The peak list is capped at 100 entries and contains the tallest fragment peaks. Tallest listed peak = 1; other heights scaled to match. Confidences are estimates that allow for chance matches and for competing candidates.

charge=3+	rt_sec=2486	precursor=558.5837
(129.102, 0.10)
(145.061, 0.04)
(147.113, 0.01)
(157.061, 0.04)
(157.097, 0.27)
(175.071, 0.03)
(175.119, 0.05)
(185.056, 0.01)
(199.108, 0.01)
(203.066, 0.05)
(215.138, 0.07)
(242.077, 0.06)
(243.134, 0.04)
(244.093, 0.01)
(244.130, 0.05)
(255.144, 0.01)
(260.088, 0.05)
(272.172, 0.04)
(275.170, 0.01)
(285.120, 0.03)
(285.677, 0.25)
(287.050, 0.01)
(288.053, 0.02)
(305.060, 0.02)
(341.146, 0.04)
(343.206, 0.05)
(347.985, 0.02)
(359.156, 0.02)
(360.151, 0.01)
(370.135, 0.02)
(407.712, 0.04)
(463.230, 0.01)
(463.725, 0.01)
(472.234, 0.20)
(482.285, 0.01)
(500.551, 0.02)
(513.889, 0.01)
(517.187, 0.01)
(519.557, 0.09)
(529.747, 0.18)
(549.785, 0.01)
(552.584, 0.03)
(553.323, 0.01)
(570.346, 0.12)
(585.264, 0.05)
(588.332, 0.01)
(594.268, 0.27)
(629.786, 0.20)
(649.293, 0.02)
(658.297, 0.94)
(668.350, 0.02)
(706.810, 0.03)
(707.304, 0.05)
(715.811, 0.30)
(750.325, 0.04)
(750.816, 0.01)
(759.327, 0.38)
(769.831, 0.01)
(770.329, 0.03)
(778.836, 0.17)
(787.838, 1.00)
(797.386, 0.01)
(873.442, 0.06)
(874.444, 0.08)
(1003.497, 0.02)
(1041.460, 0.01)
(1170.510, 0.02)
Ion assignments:
129.102  a2
145.061  internal GS
157.097  b2
175.071  internal SD-CO
175.119  y1
185.056  internal SD-H2O
203.066  internal SD
242.077  internal GSD-H2O
244.093  internal DGA
244.130  b3
255.144  y2-NH3
260.088  internal GSD
272.172  y2
285.677  y5++
341.146  b4-H2O
343.206  y3
359.156  b4
407.712  y7++
463.230  y8-H2O++
463.725  y8-NH3++
472.234  y8++
482.285  y4-NH3
529.747  y9++
552.584  precursor-H2O+++
553.323  y5-NH3
570.346  y5
585.264  y10-H2O++
594.268  y10++
629.786  y11++
649.293  y12-H2O++
658.297  y12++
668.350  y6-NH3
706.810  y13-H2O++
707.304  y13-NH3++
715.811  y13++
750.816  y14-NH3++
759.327  y14++
778.836  y15-H2O++
787.838  y15++
797.386  y7-NH3
1041.460  y9-NH3
1170.510  y10-NH3
ID: VGSDGAEDEEDARAPR (confidence 99%)
Intensity explained: 88%
Cleavages seen: 13 of 15
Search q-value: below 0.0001
From protein: Oligopeptide transporter, OPT family (PA3934, Q9HX82)
Location: 148-163
Measured neutral mass: 1672.729 Da

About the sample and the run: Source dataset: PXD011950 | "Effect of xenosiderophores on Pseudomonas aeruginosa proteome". The sample analysed here came from Pseudomonas aeruginosa PAO1. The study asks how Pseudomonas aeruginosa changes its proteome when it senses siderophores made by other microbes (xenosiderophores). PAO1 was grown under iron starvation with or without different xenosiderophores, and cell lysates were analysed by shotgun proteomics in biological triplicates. Experimental condition: strain: PAO1; material: cell lysate; medium: iron-starvation medium. Protease used: trypsin. Mass spectrometer: Q Exactive.